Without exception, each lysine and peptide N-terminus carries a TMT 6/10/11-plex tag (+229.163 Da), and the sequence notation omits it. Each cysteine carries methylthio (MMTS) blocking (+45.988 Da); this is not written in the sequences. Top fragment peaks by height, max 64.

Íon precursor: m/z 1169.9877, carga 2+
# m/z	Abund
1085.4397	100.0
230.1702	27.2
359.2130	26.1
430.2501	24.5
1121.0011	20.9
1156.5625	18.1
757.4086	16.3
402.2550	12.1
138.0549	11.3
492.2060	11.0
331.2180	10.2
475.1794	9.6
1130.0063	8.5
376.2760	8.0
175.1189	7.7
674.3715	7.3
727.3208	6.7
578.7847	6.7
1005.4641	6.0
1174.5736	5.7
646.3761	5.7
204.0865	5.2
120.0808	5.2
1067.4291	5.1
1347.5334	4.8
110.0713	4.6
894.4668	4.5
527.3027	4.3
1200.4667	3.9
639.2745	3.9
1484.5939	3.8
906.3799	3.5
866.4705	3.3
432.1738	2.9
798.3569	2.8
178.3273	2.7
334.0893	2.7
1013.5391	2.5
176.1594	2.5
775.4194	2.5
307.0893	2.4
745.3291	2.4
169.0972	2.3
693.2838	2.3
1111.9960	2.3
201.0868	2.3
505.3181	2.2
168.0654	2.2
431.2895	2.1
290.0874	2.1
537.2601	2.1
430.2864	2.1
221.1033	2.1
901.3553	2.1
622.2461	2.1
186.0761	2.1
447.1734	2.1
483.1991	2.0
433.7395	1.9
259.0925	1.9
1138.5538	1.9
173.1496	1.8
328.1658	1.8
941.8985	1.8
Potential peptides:
1. EAPFT[+79.9663]HFDPSCLFPACR	0.99
Modifications: phosphorylation on T5; Molecular formula: C98[13C]4H149N23[15N]O29PS4; Monoisotopic mass: 2337.9647 Da; Mass error: -1.7 ppm; Share of listed intensity explained: 78%; Bond coverage: 12 of 16; Protein: Carbonic anhydrase 3 (Ca3, P16015); Organism: Mus musculus
Identified fragments:
175.1189,y1
492.2060,y4
639.2745,y5
901.3553,y7
1085.4397,y9
1200.4667,y10
1347.5334,y11
1484.5939,y12
359.2130,b1
430.2501,b2
527.3027,b3
674.3715,b4
307.0893,y2-NH3
475.1794,y4-NH3
622.2461,y5-NH3
1067.4291,y9-H2O
906.3799,y15-H3PO4 2+
941.8985,y16-H3PO4 2+
757.4086,b5-H3PO4
894.4668,b6-H3PO4
1156.5625,b8-H3PO4
578.7847,b8-H3PO4 2+
745.3291,b11-H3PO4 2+
331.2180,a1
402.2550,a2
646.3761,a4
1121.0011,parent-H3PO4 2+
169.0972,int AP
334.0893,int PSC
447.1734,int PSCL
110.0713,imm. H
120.0808,imm. F
230.1702,cleaved tag

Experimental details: Biological source: Mus musculus. Recorded for this sample: strain: C57BL/6J; material: quadriceps muscle; extract: TiO2 phosphopeptide enrichment (acetyl-lysine flow-through); sex: male; mixed groups: young, aged, aged + Corylin, pooled reference. enzyme=trypsin. The experiment used Orbitrap Fusion Lumos as its mass spectrometer.